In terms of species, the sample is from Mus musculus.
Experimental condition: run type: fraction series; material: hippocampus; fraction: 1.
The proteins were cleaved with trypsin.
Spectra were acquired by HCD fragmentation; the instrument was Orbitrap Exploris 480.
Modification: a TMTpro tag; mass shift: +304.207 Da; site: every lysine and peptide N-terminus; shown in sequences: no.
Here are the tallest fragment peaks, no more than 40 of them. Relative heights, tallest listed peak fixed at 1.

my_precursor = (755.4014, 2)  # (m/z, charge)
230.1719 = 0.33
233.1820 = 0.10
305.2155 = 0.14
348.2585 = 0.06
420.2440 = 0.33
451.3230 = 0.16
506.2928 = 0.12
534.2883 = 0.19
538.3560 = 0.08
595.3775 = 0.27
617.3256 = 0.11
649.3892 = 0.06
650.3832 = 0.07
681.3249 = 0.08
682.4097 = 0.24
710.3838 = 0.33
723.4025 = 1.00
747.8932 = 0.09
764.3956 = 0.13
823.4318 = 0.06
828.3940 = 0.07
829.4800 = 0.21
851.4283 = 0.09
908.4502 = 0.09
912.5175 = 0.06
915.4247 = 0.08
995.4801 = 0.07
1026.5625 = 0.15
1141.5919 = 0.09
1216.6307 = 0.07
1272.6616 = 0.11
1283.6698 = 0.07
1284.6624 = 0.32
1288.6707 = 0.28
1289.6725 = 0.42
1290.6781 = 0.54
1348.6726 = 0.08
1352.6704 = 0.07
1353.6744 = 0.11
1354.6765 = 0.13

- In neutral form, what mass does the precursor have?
  The expression (m/z − 1.00728) × 2 evaluates to 1508.788 Da.

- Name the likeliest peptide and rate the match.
  1. DNM(+15.99)FSGSK [0.99]

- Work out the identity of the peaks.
  723.4025 p-CH4SO^2
420.2440 b(1)
595.3775 y(3)
682.4097 y(4)
829.4800 y(5)
534.2883 b(2)
451.3230 y(1)
1026.5625 y(7)-CH4SO
305.2155 intact tag
764.3956 b(4)-CH4SO
506.2928 a(2)
617.3256 b(3)-CH4SO
851.4283 b(5)-CH4SO
908.4502 b(6)-CH4SO
538.3560 y(2)
915.4247 b(5)
681.3249 b(3)
995.4801 b(7)-CH4SO
828.3940 b(4)
912.5175 y(6)-CH4SO